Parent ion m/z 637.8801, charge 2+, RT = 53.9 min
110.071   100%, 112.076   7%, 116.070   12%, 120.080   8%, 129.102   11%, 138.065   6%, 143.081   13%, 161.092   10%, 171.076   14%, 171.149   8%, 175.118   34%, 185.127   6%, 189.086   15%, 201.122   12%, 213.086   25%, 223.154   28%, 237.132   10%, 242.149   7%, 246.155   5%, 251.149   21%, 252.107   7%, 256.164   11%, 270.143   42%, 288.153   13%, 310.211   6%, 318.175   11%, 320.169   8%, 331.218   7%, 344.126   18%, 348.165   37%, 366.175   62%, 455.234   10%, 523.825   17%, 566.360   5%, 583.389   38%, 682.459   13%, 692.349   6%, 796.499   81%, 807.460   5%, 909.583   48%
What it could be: {"EVHINVPLVVR": "99%"}
Modifications: none | Chemical formula: C58H99N17O15 | Monoisotopic mass: 1273.7507 Da | Precursor mass error: -3.9 ppm | Intensity explained: 64% | Backbone bonds with an ion: 6 of 10 | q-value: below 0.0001 | From protein: Succinate--CoA ligase [ADP-forming] subunit beta (sucC, A0A0K2G945) | Precursor neutral mass: 1273.746 Da | Residues whose order the peaks leave open: E1-V2, P7-V10
Annotated peaks: immonium H (110.071); y1 (175.118); a2 (201.122); HI-CO internal (223.154); VH internal (237.132); HI internal (251.149); VPL internal (310.211); b3-H2O (348.165); b3 (366.175); y9^2+ (523.825); y5-NH3 (566.360); y5 (583.389); y6 (682.459); y7 (796.499); y8 (909.583)

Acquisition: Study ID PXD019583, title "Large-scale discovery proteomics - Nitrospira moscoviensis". The origin of the sample is Nitrospira moscoviensis. The sample: run type: fraction series; strain: M-1; genome: NZ_CP011801.1; material: cells; medium: NOB mineral salts medium with nitrite; setting: membrane bioreactor, steady state; extract: soluble protein fraction, high pH reversed-phase fractionated; fraction: high pH fraction 6. enzyme=trypsin. Analysis was carried out on Q Exactive.